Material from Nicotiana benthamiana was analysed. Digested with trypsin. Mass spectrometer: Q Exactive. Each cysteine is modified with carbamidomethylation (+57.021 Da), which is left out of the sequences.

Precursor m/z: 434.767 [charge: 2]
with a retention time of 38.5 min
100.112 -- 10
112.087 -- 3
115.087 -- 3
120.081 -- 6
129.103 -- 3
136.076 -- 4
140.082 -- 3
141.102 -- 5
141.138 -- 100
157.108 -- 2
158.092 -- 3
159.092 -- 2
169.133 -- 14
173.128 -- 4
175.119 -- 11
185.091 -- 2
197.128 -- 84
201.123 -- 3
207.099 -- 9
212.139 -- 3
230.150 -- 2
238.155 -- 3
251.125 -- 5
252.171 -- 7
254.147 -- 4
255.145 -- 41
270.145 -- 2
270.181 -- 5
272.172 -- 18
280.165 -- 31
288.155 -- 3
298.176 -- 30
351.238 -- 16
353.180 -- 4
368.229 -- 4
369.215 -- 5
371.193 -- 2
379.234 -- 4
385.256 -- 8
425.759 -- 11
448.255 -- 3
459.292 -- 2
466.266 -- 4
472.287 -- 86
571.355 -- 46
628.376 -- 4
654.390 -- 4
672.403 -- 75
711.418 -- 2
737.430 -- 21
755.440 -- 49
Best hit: LSPVSIPR
Posterior probability: 0.50
Lower-ranked matches: LSPVSLPR [0.50]
Peak identities for the leading candidate: 175.119 -> y1, 272.172 -> y2, 385.256 -> y3, 472.287 -> y4, 571.355 -> y5, 755.440 -> y7, 201.123 -> b2, 298.176 -> b3, 157.108 -> y1-H2O, 158.092 -> y1-NH3, 255.145 -> y2-NH3, 368.229 -> y3-NH3, 737.430 -> y7-H2O, 369.215 -> y7-H2O²⁺, 280.165 -> b3-H2O, 379.234 -> b4-H2O, 466.266 -> b5-H2O, 173.128 -> a2, 270.181 -> a3, 425.759 -> prec-H2O²⁺, 169.133 -> int. PV-CO, 185.091 -> int. SP, 197.128 -> int. PV, 371.193 -> int. SPVS, 112.087 -> immonium R-NH3